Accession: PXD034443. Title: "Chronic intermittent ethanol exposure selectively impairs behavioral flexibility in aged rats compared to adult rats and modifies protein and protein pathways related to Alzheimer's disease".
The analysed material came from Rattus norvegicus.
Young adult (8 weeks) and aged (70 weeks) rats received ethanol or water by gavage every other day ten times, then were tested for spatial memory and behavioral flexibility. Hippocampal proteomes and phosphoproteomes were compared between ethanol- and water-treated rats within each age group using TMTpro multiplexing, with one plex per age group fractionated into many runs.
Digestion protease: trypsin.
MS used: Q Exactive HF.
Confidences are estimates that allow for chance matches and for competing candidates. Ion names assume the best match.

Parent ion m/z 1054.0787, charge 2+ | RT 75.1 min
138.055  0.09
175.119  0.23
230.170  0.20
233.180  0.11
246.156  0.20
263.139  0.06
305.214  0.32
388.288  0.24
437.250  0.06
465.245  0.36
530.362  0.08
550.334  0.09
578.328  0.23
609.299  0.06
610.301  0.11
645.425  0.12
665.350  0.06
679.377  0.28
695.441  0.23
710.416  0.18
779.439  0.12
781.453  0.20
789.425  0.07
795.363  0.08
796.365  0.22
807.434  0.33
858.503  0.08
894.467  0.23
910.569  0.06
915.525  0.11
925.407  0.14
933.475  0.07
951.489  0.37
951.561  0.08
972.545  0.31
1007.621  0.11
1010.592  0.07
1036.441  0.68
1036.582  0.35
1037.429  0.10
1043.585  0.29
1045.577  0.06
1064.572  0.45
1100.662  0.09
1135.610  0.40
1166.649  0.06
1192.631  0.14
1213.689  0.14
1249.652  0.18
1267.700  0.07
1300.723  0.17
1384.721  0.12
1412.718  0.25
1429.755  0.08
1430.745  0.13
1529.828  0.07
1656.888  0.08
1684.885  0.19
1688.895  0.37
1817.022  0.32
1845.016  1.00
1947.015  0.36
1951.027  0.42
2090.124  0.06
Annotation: y2 +PF 263.14 | y3 +K(+304.21) 695.44 | y4 +Y 858.50 | y5 +G 915.53 | y6 +G 972.55 | y7 +A 1043.59 | y9 +GI 1213.69 | y10 +S 1300.72 | y12 +TQ 1529.83 | b1 +(+304.21)-C(+57.02) 465.25 | b2 +L 578.33 | b3 +T 679.38 | b4 +Q 807.43 | b5 +S 894.47 | b6 +G 951.49 | b7 +I 1064.57 | b8 +A 1135.61 | b9 +G 1192.63 | b10 +G 1249.65 | b11 +Y 1412.72 | b12 +K(+304.21) 1845.02 | b4-H2O 789.43 | b6-H2O 933.48 | a1 437.25 | a2 550.33 | a4 779.44 | a7 1036.58 | a11 1384.72 | a12 1817.02 | K(+304.21)P internal 530.36 | GGYK(+304.21) internal 710.42 | cleaved tag 305.21
Interpretation: (+304.21)-C(+57.02)LTQSGIAGGYK(+304.21)PF
Confidence: 99%
Runners-up: nothing close
Chemical formula: C83[13C]14H153N19[15N]4O26S
Precursor mass error: -0.0 ppm
Bond coverage: 12 of 13
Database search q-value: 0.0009
Protein: Sorcin (Sri, A0ABK0LNI2)
Protein positions: 97-110